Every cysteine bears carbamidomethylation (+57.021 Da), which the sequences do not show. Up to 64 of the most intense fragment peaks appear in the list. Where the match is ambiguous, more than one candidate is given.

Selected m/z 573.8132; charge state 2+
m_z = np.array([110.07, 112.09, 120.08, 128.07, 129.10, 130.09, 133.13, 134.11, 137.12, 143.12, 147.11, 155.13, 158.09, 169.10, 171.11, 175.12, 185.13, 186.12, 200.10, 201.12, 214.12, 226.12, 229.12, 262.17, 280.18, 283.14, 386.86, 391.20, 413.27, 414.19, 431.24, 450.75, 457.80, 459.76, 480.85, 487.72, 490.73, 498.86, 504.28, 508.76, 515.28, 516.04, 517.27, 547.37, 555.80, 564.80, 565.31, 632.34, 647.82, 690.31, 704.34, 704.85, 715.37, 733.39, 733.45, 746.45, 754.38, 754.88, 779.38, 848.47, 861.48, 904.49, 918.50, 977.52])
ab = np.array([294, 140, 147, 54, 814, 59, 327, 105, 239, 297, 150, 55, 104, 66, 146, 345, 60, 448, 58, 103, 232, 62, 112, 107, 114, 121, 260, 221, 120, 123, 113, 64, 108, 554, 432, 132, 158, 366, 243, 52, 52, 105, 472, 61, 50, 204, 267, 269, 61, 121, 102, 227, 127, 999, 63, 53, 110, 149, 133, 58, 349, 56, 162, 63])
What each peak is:
175.12: y1 +R
391.20: y3 +SE
504.28: y4 +I
632.34: y5 +Q
733.39: y6 +T
861.48: y7 +K
431.24: y7^2+
918.50: y8 +G
459.76: y8^2+
517.27: y9^2+ +D
229.12: b2 +LD
515.28: b5 +GKT
158.09: y1-NH3
715.37: y6-H2O
450.75: y8-H2O^2+
201.12: a2
564.80: p-H2O^2+
112.09: imm. R-NH3
Interpretation: LDGKTQISER
Probability correct: 0.99
Could also be: none
Modified residues: none | Theoretical neutral mass: 1145.6041 Da | Intensity explained: 39% | Protein's organism: Homo sapiens | Neutral mass: 1145.612 Da

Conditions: Derived from Homo sapiens. Recorded for this sample: strain: SH-SY5Y; material: cells; genotype: tetracycline-inducible TrkA expression, induced; treatment: NGF, unstimulated control (SILAC mix); method: Q Exactive, triple SILAC labelling; extract: TrkA interactome pull-down; silac time points: 0, 5, 10 min. Digestion was done with trypsin. Fragmentation used: HCD.